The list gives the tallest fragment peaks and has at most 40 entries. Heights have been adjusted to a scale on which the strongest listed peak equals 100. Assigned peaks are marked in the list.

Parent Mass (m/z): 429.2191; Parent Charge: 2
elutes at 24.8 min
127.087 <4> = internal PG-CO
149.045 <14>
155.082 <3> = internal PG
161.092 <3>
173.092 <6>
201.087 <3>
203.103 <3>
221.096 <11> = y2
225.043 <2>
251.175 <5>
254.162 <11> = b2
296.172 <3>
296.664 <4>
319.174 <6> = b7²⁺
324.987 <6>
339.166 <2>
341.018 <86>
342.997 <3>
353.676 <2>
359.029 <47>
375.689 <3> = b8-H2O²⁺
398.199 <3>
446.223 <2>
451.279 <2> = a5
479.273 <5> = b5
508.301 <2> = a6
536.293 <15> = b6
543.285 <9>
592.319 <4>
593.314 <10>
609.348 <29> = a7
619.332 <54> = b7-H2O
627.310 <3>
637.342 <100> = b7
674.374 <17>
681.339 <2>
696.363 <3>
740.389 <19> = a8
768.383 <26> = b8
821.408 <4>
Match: RPGPAGTMA (prob. 98%)
Calculated mass: 856.4225 Da
Error: +1.3 ppm
Bonds covered: 5 of 8
Taxon: Homo sapiens
Observed mass: 856.424 Da
Order taken from the database: R1-P2, G3-A5

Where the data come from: Organism(s): Homo sapiens. Conditions of this sample: material: primary tumor tissue (large intestine); clinical group: mucinous adenocarcinoma; extract: HLA class I peptides (W6/32 immunoprecipitation). Note that the peptides were measured with no protease digestion. Measurements were performed with Orbitrap Ascend as the instrument.